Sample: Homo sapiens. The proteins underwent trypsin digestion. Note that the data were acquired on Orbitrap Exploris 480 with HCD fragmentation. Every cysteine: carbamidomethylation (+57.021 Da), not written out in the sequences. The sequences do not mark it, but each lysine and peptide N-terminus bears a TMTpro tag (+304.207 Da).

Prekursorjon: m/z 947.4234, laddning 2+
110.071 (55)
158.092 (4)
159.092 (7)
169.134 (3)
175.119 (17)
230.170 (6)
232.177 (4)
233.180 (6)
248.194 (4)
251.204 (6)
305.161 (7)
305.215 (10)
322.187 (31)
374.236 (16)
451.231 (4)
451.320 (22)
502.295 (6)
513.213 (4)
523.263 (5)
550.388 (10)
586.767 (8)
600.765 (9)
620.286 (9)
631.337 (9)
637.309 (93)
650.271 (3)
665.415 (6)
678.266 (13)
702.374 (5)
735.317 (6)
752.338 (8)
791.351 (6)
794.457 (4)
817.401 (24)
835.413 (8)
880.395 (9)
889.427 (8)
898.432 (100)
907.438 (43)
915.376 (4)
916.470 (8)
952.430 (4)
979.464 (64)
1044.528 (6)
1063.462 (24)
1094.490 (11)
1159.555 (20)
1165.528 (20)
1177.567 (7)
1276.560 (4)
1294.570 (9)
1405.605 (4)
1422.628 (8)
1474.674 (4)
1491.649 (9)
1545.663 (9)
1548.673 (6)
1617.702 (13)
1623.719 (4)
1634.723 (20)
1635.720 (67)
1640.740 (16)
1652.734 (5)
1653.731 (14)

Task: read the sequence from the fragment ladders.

The 2+ precursor at m/z 947.4234 corresponds to a neutral mass of 1892.832 Da.

y ladder, starting at 19.018 for water plus a proton, read from the C-terminus:
y1 175.119: +156.101 = R
y2 322.187: +147.068 = F
y3 451.231: +129.044 = E
y4 637.309: +186.078 = W
y5 752.338: +115.029 = D
y6 880.395: +128.057 = Q
y7 979.464: +99.069 = V
y8 1094.490: +115.026 = D
y9 1165.528: +71.038 = A
y10 1294.570: +129.042 = E
y11 1422.628: +128.058 = Q
Last y ion to whole peptide (MH+): 471.21 = S(+79.97) with the terminal +304.21

The matched sequence, S(ph)QEADVQDWEFR, has a theoretical mass of 1892.827 Da.

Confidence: secure, 99%
Fragment matches:
- precursor-H3PO4²⁺, 898.432
- y4, 637.309
- y7, 979.464
- y2, 322.187
- b5-H3PO4, 817.401
- y9, 1165.528
- b8-H3PO4, 1159.555
- y1, 175.119
- y8, 1094.490
- whole tag, 305.215
- b3-H3PO4, 631.337
- y6, 880.395
- y4-NH3, 620.286
- y10, 1294.570
- y11, 1422.628
- y5, 752.338
- b6-H3PO4, 916.470
- y2-NH3, 305.161
- imm(W), 159.092
- y5-NH3, 735.317
- b2-H3PO4, 502.295
- b7-H3PO4, 1044.528
- b4-H3PO4, 702.374
- y1-NH3, 158.092
- y11-NH3, 1405.605
- y3, 451.231
- b5, 915.376
- b10-H3PO4, 1474.674
- y10-H2O, 1276.560